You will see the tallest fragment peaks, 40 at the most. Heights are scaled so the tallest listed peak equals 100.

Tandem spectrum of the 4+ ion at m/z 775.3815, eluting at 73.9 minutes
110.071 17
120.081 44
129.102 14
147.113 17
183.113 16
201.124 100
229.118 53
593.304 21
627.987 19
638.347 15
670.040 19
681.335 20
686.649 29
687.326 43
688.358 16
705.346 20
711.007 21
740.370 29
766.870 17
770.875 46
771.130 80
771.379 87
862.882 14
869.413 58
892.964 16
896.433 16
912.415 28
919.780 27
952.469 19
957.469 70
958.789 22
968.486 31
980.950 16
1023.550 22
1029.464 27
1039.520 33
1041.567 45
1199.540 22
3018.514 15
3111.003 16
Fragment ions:
immonium H	110.071
immonium F	120.081
y1-H2O	129.102
y1	147.113
a2	201.124
b2	229.118
y5	593.304
b11^2	638.347
y17^3	686.649
b17^3	687.326
b18^3	711.007
y6	740.370
p-H2O^4	770.875
p-NH3^4	771.130
p-NH3^4 iso1	771.379
y14^2	862.882
y7	869.413
b15^2	892.964
y15^2	912.415
y23^3	919.780
y24^3	957.469
y8	968.486
y16^2	980.950
b9-H2O	1023.550
y17^2	1029.464
y9	1039.520
b9	1041.567
y10	1199.540
Proposed peptides:
- EVLADRPLFPHVLC[+57.0215]HN[+0.9840]C[+57.0215]AVEFNFGQK [98%]
Elemental formula: C139H208N38O39S2
Calculated monoisotopic mass: 3097.4902 Da
Error: +2.1 ppm
Matched intensity: 83%
Bond coverage: 14 of 25
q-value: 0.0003
Observed mass: 3097.497 Da
Order not fixed by the main ion series: E1-V2, A4-F9, L13-H15, N22-Q25

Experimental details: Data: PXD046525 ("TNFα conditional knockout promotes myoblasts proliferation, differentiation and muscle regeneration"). Biological source: Mus musculus. Recorded for this sample: material: primary myoblasts; genotype: floxed control (Tnf flox); time: 2 days differentiation; extract: nuclear protein fraction. Peptides were generated by digestion with trypsin. Fragmentation: HCD; instrument: Orbitrap Exploris 480.